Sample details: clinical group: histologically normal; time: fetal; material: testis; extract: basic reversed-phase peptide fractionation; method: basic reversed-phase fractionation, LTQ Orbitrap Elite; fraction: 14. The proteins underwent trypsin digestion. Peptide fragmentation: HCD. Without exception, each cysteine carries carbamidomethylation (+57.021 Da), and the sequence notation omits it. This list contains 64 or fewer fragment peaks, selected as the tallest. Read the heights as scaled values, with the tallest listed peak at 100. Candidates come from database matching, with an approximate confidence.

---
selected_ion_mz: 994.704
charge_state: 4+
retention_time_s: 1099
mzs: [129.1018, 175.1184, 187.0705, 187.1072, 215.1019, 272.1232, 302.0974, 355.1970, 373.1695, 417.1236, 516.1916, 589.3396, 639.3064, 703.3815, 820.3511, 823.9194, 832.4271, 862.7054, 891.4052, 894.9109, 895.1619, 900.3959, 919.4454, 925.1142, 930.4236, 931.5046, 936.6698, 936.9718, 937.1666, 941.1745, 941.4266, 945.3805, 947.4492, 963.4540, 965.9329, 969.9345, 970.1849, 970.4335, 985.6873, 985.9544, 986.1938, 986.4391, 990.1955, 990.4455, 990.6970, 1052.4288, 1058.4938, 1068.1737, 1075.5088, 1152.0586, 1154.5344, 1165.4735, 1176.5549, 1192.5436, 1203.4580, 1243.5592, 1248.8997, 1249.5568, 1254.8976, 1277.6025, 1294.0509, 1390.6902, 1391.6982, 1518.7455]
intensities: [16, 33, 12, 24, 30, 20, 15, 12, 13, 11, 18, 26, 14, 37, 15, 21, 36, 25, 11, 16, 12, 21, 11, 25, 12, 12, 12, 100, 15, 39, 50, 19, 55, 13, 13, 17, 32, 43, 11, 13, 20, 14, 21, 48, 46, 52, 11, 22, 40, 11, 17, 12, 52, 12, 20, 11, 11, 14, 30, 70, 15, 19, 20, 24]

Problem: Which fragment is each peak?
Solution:
m/z 175.1184: y1 +R
m/z 589.3396: y5
m/z 703.3815: y6 +N
m/z 832.4271: y7 +E
m/z 947.4492: y8 +D
m/z 1075.5088: y9 +Q
m/z 1176.5549: y10 +T
m/z 1277.6025: y11 +T
m/z 639.3064: y11^2+
m/z 1390.6902: y12 +L
m/z 1518.7455: y14 +GA
m/z 823.9194: y15^2+ +K
m/z 936.9718: y17^2+ +PE
m/z 925.1142: y25^3+
m/z 963.4540: y26^3+ +D
m/z 1068.1737: y29^3+ +GKE
m/z 1192.5436: y32^3+ +DEE
m/z 941.1745: y34^4+ +GE
m/z 969.9345: y35^4+ +D
m/z 215.1019: b2 +VD
m/z 272.1232: b3 +G
m/z 516.1916: b5 +ED
m/z 1203.4580: b11
m/z 1052.4288: b19^2+
m/z 1165.4735: b21^2+ +PE
m/z 862.7054: b24^3+ +KGA
m/z 900.3959: b25^3+ +L
m/z 930.4236: y8-NH3
m/z 187.1072: a2
m/z 990.1955: parent-H2O^4+
m/z 990.4455: parent-NH3^4+
m/z 187.0705: GE internal
m/z 302.0974: DGE internal
m/z 355.1970: PEK internal
m/z 373.1695: KED internal
m/z 417.1236: DGED internal
m/z 941.4266: y34^4+ M+1
m/z 970.1849: y35^4+ M+1
m/z 970.4335: y35^4+ M+2
m/z 990.6970: parent-NH3^4+ M+1
m/z 1391.6982: y12 M+1

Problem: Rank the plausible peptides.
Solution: VDGEDEEGKEDGREEGKEDPEKGALTTQDENGQTKR
P(correct): 99%